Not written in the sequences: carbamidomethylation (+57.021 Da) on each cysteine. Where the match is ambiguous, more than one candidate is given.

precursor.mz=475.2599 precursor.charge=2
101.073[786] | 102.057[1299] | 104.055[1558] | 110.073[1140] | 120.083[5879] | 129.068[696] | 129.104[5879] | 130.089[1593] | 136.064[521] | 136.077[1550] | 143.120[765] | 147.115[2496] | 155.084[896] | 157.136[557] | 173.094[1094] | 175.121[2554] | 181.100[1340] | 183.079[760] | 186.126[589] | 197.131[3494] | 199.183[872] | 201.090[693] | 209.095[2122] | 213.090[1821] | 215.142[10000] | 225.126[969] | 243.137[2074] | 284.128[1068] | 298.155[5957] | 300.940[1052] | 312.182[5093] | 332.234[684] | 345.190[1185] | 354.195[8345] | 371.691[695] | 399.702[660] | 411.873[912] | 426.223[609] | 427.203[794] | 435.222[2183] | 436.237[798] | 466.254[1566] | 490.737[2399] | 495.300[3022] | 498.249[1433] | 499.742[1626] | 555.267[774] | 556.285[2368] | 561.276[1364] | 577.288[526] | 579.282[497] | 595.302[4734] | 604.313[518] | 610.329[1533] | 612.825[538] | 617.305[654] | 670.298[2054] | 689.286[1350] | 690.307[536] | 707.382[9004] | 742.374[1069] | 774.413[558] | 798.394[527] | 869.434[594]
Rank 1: ELPDYGKK (confidence 0.99)
Molecular formula: C43H68N10O14 | Monoisotopic mass: 948.4916 Da | Mass error: +14.3 ppm | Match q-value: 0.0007 | Order not shown by the fragments: E1-L2, G6-K7
Identified fragments:
mz,ion
147.115,y1
332.234,y3
495.300,y4
610.329,y5
707.382,y6
354.195,y6^2
243.137,b2
129.104,y1-H2O
130.089,y1-NH3
345.190,y6-H2O^2
225.126,b2-H2O
102.057,a1
215.142,a2
466.254,precursor-H2O^2
561.276,PDYGK internal
136.077,imm(Y)
Likely interfering peptide: EALLEAKDENHR (3+), giving y1 175.121, b2 201.090, y2 312.182, y3 426.223, y4 555.267, y5 670.298, y6 798.394, y7 869.434

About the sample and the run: Sample details: material: bacterial cells; medium: meat simulation medium; time: exponential growth phase. The digest was prepared with trypsin. Which instrument and fragmentation? Q Exactive HF-X and HCD.